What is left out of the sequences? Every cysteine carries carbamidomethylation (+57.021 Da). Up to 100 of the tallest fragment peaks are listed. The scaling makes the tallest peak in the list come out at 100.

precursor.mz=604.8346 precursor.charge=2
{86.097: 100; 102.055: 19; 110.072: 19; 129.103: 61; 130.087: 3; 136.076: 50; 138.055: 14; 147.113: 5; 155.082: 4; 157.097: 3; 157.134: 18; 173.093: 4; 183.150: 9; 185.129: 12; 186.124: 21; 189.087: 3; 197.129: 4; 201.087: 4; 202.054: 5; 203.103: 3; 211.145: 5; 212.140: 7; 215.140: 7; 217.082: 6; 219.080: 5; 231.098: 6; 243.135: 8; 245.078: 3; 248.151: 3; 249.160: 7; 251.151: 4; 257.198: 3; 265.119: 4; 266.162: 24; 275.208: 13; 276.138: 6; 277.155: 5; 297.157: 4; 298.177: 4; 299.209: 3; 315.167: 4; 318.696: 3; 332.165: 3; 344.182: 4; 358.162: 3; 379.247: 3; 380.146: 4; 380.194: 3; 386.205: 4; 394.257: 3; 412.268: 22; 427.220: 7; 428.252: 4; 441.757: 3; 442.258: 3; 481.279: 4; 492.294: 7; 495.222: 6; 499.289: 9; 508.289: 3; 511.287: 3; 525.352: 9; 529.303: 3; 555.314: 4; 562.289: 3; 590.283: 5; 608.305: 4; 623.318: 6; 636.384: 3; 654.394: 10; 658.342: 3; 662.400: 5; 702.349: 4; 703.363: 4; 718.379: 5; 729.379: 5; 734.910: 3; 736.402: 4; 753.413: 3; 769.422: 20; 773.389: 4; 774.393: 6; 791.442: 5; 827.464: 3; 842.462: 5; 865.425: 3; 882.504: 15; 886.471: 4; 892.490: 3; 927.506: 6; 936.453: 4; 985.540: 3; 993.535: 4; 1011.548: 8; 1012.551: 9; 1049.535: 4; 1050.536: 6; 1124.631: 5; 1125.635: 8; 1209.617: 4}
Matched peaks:
* 147.113 = y1 +K
* 275.208 = y2 +K
* 186.124 = b2 +KG
* 299.209 = b3 +I
* 654.394 = b6 +NQL
* 129.103 = y1-H2O
* 130.087 = y1-NH3
* 257.198 = y2-H2O
* 636.384 = b6-H2O
* 318.696 = b6-H2O++
* 86.097 = imm L/I
First choice: KGINQLS[+79.9663]LKK (high)
Mods: phosphorylation on S7 | Elemental formula: C50H94N15O17P | Error: -11.8 ppm | Observed mass: 1207.655 Da | Order taken from the database: K1-G2, N4-L6, S7-L8

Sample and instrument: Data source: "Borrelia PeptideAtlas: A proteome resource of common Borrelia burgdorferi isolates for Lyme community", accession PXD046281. organism=Borreliella burgdorferi. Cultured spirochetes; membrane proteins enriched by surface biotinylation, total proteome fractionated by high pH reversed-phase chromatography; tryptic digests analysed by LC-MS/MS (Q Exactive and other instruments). The sample: run type: fraction series; strain: B31-5A4; extract: total proteome, high pH reversed-phase fractionation; fraction: fraction 7.